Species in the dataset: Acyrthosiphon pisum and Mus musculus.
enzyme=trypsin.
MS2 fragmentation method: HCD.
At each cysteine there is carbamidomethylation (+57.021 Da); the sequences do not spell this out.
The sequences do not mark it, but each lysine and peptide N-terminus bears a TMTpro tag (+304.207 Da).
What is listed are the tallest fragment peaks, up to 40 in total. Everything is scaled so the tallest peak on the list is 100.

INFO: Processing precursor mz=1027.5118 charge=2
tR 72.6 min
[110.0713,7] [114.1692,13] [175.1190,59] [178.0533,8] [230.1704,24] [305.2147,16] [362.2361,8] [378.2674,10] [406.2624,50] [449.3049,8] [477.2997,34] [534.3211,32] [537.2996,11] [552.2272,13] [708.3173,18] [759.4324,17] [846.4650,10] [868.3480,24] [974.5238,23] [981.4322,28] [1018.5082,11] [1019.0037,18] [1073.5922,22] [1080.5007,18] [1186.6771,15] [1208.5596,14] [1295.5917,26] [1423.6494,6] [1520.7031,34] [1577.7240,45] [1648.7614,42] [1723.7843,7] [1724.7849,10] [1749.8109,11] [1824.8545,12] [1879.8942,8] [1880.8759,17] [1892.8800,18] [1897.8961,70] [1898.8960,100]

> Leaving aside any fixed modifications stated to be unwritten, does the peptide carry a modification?
None to report.

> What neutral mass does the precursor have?
In daltons, 2053.009, from (m/z − 1.00728) × 2.

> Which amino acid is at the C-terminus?
R, arginine.

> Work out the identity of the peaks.
175.1190 y1 +R, 552.2272 y4 +MMD, 708.3173 y6 +GV, 868.3480 y7 +C, 981.4322 y8 +L, 1080.5007 y9 +V, 1208.5596 y10 +Q, 1295.5917 y11 +S, 1423.6494 y12 +Q, 1520.7031 y13 +P, 1577.7240 y14 +G, 1648.7614 y15 +A, 406.2624 b1 +T, 477.2997 b2 +A, 534.3211 b3 +G, 759.4324 b5 +PQ, 846.4650 b6 +S, 974.5238 b7 +Q, 1073.5922 b8 +V, 1186.6771 b9 +L, 1879.8942 b15, 378.2674 a1, 449.3049 a2, 1018.5082 p-H2O²⁺, 1019.0037 p-NH3²⁺, 305.2147 cleaved tag

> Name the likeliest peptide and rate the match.
1. TAGPQSQVLCGVMMDR: confident

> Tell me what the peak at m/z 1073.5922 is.
Ion b8 is the peak at m/z 1073.5922: the first 8 residues (TAGPQSQV), charge 1+.

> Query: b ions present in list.
b1, b2, b3, b5, b6, b7, b8, b9 and b15.